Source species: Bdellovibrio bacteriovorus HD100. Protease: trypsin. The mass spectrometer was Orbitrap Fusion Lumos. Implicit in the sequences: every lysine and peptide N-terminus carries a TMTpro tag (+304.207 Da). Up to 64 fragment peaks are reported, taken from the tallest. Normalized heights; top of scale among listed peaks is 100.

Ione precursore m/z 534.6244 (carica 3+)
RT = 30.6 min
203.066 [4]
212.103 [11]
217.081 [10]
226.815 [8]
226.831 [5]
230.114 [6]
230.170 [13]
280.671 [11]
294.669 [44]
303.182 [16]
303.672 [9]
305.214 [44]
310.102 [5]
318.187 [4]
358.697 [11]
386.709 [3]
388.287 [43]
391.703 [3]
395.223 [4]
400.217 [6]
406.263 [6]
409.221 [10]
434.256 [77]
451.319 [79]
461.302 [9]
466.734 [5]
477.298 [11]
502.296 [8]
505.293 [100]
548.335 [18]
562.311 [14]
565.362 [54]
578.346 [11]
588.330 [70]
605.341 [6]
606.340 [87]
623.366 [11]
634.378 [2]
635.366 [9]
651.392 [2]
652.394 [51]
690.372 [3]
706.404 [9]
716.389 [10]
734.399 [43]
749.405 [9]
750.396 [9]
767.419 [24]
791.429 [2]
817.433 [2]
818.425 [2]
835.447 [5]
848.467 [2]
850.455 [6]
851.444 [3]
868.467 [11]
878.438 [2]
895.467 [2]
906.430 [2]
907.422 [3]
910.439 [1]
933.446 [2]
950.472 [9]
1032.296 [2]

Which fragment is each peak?
203.066 is DS internal, 212.103 is TQ-18 internal, 217.081 is TD internal, 230.114 is TQ internal, 305.214 is cleaved tag, 318.187 is y3-17^2, 406.263 is a1, 434.256 is b1, 451.319 is y1, 477.298 is a2, 505.293 is b2, 548.335 is y2-17, 565.362 is y2, 578.346 is a3, 588.330 is b3-18, 606.340 is b3, 634.378 is y3-18, 635.366 is y3-17, 652.394 is y3, 706.404 is a4, 716.389 is b4-18, 734.399 is b4, 749.405 is y4-18, 750.396 is y4-17, 767.419 is y4, 817.433 is b5-18, 818.425 is b5-17, 835.447 is b5, 850.455 is y5-18, 851.444 is y5-17, 868.467 is y5, 933.446 is b6-17, 950.472 is b6

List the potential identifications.
EATQTDSNK (confidence 0.99)